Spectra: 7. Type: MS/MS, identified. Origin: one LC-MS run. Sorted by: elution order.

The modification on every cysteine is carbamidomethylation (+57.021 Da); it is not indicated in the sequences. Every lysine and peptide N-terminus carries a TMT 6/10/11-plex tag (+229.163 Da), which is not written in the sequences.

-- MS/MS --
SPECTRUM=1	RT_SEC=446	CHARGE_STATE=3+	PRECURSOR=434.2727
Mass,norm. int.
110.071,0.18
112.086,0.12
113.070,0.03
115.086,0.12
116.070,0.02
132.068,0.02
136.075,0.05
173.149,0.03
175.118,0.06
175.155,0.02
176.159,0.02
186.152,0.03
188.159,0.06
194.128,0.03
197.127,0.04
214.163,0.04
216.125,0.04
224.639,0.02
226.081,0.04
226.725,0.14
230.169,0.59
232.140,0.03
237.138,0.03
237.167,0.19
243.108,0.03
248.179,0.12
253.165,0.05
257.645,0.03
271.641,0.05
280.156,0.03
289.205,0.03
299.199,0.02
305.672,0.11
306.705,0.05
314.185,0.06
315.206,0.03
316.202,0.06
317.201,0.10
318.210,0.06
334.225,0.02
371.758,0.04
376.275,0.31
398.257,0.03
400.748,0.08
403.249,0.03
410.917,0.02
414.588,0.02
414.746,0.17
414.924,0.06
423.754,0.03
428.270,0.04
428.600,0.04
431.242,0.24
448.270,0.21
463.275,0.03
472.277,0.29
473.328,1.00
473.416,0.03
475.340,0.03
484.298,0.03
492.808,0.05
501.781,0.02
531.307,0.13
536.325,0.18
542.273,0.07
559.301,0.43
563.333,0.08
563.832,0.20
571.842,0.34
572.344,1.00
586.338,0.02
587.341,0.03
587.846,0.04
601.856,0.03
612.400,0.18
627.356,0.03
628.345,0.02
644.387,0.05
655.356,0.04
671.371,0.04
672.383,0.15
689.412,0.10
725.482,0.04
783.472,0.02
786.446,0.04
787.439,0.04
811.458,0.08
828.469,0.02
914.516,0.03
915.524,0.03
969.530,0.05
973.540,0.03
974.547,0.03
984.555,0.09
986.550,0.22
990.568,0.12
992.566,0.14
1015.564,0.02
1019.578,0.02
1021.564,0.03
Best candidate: SNQLRPK, probability 99%
Mods: only the fixed ones | Mass error: -5.1 ppm | Bonds covered: 6 of 6 | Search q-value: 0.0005
Identified fragments: y1+ 376.275; y2+ 473.328; y2++ 237.167; y4++ 371.758; y4+++ 248.179; y6++ 492.808; b1+ 317.201; b2+ 431.242; b3+ 559.301; b4+ 672.383; b5++ 414.746; b6++ 463.275; y3-NH3+ 612.400; y3-NH3++ 306.705; y4-NH3+ 725.482; y6-NH3++ 484.298; b3-NH3+ 542.273; b4-NH3+ 655.356; b5-NH3+ 811.458; a1+ 289.205; a2+ 403.249; a3+ 531.307; a4+ 644.387; parent-H2O+++ 428.270; parent-NH3+++ 428.600; imm R-NH3 112.086; tag ion 230.169

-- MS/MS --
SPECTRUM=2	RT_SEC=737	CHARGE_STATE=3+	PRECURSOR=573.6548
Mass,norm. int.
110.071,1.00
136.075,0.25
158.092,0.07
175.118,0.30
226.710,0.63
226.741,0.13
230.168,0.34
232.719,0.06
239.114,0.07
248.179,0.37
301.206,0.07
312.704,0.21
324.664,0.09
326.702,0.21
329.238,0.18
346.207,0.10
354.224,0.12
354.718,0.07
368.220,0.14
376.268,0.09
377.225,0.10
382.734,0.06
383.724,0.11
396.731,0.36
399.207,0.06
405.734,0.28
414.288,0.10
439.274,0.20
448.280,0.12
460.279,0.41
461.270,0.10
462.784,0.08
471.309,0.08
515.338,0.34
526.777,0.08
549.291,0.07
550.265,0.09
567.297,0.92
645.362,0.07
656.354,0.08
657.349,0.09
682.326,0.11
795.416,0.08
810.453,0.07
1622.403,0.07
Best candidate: ALTHTGLIDPASHR at M+1, probability 99%
Mods: only the fixed ones | Bonds covered: 11 of 13 | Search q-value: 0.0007
Identified fragments: y1+ 175.118; y3+ 399.207; y5+ 567.297; y6+ 682.326; y7+ 795.416; b1+ 301.206; b2+ 414.288; b3+ 515.338; b4++ 326.702; b5++ 377.225; b6+ 810.453; b6++ 405.734; y1-NH3+ 158.092; y5-H2O+ 549.291; y5-NH3+ 550.265; b5-H2O++ 368.220; b6-H2O++ 396.731; TH internal 239.114; imm H 110.071; tag ion 230.168

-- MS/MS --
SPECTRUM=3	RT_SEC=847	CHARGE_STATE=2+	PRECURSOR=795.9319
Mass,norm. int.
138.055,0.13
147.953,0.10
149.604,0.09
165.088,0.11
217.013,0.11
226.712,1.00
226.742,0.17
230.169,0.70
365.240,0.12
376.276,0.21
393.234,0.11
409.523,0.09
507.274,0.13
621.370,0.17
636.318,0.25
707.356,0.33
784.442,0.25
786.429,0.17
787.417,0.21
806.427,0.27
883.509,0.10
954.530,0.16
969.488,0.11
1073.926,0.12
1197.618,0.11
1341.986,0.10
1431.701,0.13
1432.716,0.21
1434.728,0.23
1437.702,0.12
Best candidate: YNEAVYSSAK at M+1, probability 99%
Mods: only the fixed ones | Bonds covered: 7 of 9 | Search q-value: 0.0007
Identified fragments: y1+ 376.276; y4+ 621.370; y5+ 784.442; y6+ 883.509; y9+ 1197.618; b1+ 393.234; b2+ 507.274; b3+ 636.318; b4+ 707.356; b5+ 806.427; b6+ 969.488; a1+ 365.240; parent-H2O++ 786.429; tag ion 230.169

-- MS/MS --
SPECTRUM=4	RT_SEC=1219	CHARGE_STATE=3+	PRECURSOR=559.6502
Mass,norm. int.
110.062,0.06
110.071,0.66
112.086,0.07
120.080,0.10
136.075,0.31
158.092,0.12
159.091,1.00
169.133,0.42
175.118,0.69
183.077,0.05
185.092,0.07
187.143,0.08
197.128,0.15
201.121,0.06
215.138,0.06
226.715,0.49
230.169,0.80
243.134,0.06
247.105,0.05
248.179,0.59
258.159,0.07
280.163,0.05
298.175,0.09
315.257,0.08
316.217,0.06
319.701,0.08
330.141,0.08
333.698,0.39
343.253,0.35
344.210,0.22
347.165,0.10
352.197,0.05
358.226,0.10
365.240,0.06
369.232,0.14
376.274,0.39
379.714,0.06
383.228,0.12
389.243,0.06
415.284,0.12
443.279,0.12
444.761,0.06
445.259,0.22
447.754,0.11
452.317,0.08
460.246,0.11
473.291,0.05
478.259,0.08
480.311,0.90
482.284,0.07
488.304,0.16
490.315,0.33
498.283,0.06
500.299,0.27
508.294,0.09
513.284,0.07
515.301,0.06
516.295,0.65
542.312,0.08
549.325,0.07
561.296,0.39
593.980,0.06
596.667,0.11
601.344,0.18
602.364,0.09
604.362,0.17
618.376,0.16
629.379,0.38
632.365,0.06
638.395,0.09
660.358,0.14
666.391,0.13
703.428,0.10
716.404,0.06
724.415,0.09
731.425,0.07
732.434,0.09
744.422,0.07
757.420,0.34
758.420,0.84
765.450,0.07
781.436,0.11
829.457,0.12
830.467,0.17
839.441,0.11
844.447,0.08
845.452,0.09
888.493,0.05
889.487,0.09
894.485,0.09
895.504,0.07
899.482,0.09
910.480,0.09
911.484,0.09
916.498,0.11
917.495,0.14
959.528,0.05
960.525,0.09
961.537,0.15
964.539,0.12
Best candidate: LHWVEYQNK at M+2, probability 99%
Mods: only the fixed ones | Bonds covered: 8 of 8 | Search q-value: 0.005
Identified fragments: y1+ 376.274; y2+ 490.315; y3+ 618.376; y4+ 781.436; y5+ 910.480; b1+ 343.253; b2+ 480.311; b3+ 666.391; b3++ 333.698; b4+ 765.450; b4++ 383.228; b5++ 447.754; y2-NH3+ 473.291; y3-NH3+ 601.344; a1+ 315.257; a2+ 452.317; a3+ 638.395; imm H 110.071; imm Y 136.075; imm W 159.091; tag ion 230.169; y5+ isotope 911.484

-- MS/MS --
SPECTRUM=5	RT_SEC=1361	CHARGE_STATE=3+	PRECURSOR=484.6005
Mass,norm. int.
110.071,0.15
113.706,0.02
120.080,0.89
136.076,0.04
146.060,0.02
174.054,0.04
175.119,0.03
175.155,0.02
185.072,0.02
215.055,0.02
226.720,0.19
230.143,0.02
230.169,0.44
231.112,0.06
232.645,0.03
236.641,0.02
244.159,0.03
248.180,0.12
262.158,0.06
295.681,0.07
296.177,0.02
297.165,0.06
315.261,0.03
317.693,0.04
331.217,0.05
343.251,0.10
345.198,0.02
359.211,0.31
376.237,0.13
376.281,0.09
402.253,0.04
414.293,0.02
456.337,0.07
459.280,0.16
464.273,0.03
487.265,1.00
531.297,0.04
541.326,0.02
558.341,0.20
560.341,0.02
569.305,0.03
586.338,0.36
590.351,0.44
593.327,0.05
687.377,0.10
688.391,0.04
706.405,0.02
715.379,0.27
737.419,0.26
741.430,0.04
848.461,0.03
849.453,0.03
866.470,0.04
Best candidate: EQVEFMT[Dehydrated]K, probability 85%
Mods: dehydration on T7 | Mass error: -6.8 ppm | Bonds covered: 6 of 7 | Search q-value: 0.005
Identified fragments: y1+ 376.281; y3+ 590.351; y3++ 295.681; y4+ 737.419; y5+ 866.470; b1+ 359.211; b2+ 487.265; b3+ 586.338; b4+ 715.379; y5-H2O+ 848.461; y5-NH3+ 849.453; b3-NH3+ 569.305; a1+ 331.217; a2+ 459.280; a3+ 558.341; a4+ 687.377; imm F 120.080; tag ion 230.169; y3++ isotope 296.177; a4+ isotope 688.391

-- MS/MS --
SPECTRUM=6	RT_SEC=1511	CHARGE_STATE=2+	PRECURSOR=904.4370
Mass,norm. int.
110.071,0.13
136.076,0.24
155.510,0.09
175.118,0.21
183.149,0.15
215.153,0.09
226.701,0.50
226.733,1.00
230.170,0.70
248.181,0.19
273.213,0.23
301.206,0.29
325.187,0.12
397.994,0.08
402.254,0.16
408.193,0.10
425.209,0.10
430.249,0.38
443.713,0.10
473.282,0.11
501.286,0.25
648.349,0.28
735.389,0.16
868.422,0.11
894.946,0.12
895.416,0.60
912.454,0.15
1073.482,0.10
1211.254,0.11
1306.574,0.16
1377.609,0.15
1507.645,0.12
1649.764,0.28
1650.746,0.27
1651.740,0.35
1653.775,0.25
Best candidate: AEAFSCPINYYSR at M+1, probability 99%
Mods: only the fixed ones | Bonds covered: 9 of 12 | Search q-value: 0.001
Identified fragments: y1+ 175.118; y3+ 425.209; y6++ 408.193; y7+ 912.454; y10+ 1306.574; y11+ 1377.609; b1+ 301.206; b2+ 430.249; b3+ 501.286; b4+ 648.349; b5+ 735.389; b6+ 895.416; a1+ 273.213; a2+ 402.254; a3+ 473.282; parent-H2O++ 894.946; PIN internal 325.187; imm Y 136.076; tag ion 230.170

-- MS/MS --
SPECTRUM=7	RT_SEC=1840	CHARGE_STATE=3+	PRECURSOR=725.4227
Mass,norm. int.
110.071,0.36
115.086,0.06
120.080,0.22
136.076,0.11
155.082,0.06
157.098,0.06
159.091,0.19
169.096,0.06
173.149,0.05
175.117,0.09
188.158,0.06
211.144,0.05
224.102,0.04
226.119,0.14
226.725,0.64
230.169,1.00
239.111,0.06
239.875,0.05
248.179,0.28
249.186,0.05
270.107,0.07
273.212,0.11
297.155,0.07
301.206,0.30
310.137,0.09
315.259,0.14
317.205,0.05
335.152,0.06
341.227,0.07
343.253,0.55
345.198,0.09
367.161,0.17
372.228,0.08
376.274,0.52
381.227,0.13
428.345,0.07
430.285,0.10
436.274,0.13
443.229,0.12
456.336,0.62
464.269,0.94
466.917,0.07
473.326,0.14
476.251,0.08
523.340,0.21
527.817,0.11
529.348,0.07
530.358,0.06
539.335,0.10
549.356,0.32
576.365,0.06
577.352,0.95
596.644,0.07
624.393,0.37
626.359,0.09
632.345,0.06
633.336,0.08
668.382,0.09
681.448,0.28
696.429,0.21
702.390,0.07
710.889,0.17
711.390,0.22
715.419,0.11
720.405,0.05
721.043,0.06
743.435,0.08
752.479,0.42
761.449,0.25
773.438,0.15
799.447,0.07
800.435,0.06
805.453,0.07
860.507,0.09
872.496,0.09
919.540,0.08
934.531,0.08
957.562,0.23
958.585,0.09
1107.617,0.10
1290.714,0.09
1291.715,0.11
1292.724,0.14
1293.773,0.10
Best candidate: LIPQAPPDGPPVHTFK at M+2, probability 99%
Mods: only the fixed ones | Bonds covered: 11 of 15 | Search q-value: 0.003
Identified fragments: y1+ 376.274; y2+ 523.340; y3+ 624.393; y4+ 761.449; y4++ 381.227; y5+ 860.507; y6+ 957.562; y7++ 527.817; y11++ 710.889; b1+ 343.253; b2+ 456.336; b4+ 681.448; b5+ 752.479; y4-H2O+ 743.435; y4-H2O++ 372.228; y11-NH3++ 702.390; a1+ 315.259; a2+ 428.345; PDG internal 270.107; PQA internal 297.155; PPD internal 310.137; PPDG internal 367.161; imm H 110.071; imm F 120.080; tag ion 230.169; y11++ isotope 711.390

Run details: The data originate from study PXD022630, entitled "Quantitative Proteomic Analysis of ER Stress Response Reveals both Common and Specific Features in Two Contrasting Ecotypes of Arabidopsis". Material from Arabidopsis thaliana was analysed. Sample details: material: whole seedlings. The peptides result from digestion with trypsin. Note that the data were acquired on Q Exactive with HCD fragmentation.